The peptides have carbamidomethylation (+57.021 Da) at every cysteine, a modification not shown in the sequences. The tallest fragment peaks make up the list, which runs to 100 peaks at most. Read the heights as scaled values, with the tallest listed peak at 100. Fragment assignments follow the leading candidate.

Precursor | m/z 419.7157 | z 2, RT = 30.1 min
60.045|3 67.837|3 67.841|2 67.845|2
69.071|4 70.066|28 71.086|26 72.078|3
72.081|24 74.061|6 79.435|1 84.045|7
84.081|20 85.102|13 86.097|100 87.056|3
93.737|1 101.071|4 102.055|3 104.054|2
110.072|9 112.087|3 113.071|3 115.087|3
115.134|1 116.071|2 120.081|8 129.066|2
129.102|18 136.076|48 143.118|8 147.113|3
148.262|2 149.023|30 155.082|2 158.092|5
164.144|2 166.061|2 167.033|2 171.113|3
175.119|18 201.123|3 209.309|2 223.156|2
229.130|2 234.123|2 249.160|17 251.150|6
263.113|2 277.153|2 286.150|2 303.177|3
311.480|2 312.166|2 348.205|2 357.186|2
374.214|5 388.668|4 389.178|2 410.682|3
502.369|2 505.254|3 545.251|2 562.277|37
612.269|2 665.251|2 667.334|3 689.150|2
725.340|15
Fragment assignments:
* 86.097 = imm. L/I
* 101.071 = internal AG-CO
* 104.054 = imm. M
* 112.087 = imm. R-NH3
* 129.066 = internal AG
* 136.076 = imm. Y
* 158.092 = y1-NH3
* 175.119 = y1
* 229.130 = y2-NH3
* 249.160 = a2
* 277.153 = b2
* 286.150 = y3-NH3
* 303.177 = y3
* 357.186 = y4-NH3
* 374.214 = y4
* 505.254 = y5
* 545.251 = y6-NH3
* 562.277 = y6
* 725.340 = y7
Interpretation: IYGMAGAR
Match probability: 0.99
Theoretical neutral mass: 837.4167 Da
Intensity explained: 49%
Bonds covered: 6 of 7
Neutral mass: 837.417 Da

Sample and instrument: The protease here was trypsin. The spectra come from Q Exactive, and fragmentation was by HCD.